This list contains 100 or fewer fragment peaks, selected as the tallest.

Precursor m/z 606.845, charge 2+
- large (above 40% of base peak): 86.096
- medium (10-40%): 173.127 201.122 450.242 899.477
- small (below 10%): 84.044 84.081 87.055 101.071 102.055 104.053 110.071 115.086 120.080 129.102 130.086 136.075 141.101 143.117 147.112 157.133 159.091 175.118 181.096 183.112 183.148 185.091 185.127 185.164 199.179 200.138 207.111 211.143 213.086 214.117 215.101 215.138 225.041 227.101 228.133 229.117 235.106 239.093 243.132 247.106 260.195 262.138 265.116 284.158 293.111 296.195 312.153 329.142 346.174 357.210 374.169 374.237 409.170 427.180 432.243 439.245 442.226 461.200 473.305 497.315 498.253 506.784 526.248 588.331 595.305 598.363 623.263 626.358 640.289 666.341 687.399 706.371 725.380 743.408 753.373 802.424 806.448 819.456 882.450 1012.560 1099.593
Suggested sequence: ISLPDVDVNLK
Posterior probability: 0.99
Mods: none
Formula: C54H93N13O18
Bond coverage: 10 of 10
Observed mass: 1211.675 Da
Marked peaks: 84.081 immonium K-NH3; 86.096 immonium L/I; 87.055 immonium N; 129.102 y1-H2O; 130.086 y1-NH3; 147.112 y1; 173.127 a2; 183.112 b2-H2O; 183.148 int LP-CO; 185.091 int PD-CO; 200.138 int NL-CO; 201.122 b2; 211.143 int LP; 213.086 int PD; 214.117 int VN; 215.101 int DV; 228.133 int NL; 260.195 y2; 296.195 b3-H2O; 312.153 int PDV; 329.142 int DVN; 357.210 y3-NH3; 374.237 y3; 427.180 int PDVD; 442.226 int DVNL; 450.242 y8 2+; 473.305 y4; 506.784 y9 2+; 526.248 int PDVDV; 588.331 y5; 640.289 int PDVDVN; 687.399 y6; 802.424 y7; 882.450 y8-NH3; 899.477 y8; 1012.560 y9; 1099.593 y10

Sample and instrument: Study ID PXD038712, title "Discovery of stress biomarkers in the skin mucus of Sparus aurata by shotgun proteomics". The sample analysed here came from Sparus aurata. The sample: material: skin mucus; treatment: hypoxia. The digesting enzyme was trypsin. Source instrument: Q Exactive.